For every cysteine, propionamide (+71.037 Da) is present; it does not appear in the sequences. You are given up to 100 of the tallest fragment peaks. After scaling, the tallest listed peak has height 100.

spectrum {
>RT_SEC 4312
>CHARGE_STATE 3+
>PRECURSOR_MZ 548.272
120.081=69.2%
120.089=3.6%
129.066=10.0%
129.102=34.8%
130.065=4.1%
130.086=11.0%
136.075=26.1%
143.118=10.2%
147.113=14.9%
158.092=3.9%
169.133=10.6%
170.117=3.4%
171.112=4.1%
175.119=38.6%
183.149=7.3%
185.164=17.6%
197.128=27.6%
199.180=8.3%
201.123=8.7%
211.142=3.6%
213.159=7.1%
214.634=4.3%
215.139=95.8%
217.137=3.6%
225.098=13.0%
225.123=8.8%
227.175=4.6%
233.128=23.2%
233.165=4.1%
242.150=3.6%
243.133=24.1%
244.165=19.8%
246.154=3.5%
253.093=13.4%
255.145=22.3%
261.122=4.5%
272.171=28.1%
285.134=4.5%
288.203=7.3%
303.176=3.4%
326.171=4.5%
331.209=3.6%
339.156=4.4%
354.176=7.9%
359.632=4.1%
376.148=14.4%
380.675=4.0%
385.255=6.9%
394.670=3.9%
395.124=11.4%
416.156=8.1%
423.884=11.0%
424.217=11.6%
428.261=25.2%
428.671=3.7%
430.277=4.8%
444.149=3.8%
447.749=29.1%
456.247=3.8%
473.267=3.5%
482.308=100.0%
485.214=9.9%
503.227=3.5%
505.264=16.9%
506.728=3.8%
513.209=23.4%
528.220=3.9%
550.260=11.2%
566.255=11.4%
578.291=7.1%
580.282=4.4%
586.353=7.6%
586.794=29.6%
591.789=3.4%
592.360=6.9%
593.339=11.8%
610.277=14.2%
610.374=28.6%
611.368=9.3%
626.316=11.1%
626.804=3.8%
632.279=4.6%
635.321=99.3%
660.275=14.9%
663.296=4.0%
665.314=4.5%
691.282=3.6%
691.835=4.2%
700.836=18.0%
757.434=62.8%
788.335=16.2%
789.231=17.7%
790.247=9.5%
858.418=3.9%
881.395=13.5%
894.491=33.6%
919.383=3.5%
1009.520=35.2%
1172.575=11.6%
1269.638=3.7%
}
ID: EIMPYDHFQPLPR (99%)
Formula: C76H111N19O20S; Intensity explained: 66%; Backbone bonds with an ion: 10 of 12; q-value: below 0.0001; From protein: ADAMTS-like protein 3 (ADAMTSL3, P82987); Order taken from the database: E1-I2, F8-Q9
Matched peaks: {"y(1)": 175.119, "y(2)": 272.171, "y(3)": 385.255, "y(4)": 482.308, "y(6)": 757.434, "y(7)": 894.491, "y(7)²⁺": 447.749, "y(8)": 1009.520, "y(8)²⁺": 505.264, "y(9)": 1172.575, "y(9)²⁺": 586.794, "y(10)": 1269.638, "y(10)²⁺": 635.321, "y(10)³⁺": 423.884, "y(11)²⁺": 700.836, "b(2)": 243.133, "y(1)-NH3": 158.092, "y(2)-NH3": 255.145, "y(5)-NH3": 593.339, "y(10)-H2O²⁺": 626.316, "y(10)-NH3²⁺": 626.804, "y(11)-H2O²⁺": 691.835, "b(2)-H2O": 225.123, "a(2)": 215.139, "internal PL-CO": 183.149, "internal PL": 211.142, "internal DH-CO": 225.098, "internal PY-CO": 233.128, "internal DH": 253.093, "internal PY": 261.122, "internal HF": 285.134, "internal PYD": 376.148, "internal YDH": 416.156, "internal PYDH": 513.209, "internal DHFQ": 528.220, "internal PYDHF": 660.275, "internal PYDHFQ": 788.335, "imm. F": 120.081, "imm. Y": 136.075, "y(10)³⁺ iso1": 424.217}

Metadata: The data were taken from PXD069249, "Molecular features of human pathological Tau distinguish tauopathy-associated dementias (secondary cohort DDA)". Species sampled: Homo sapiens. Brain homogenised, sarkosyl-insoluble fraction isolated, FASP digestion with trypsin, C18 desalting; nanoLC (120 min gradient, C18) on Q Exactive, label-free DDA with HCD. The sample: material: brain tissue, Brodmann area 39; extract: sarkosyl-insoluble fraction; clinical group: progressive supranuclear palsy. Digest: trypsin. Which instrument and fragmentation? Q Exactive HF and HCD.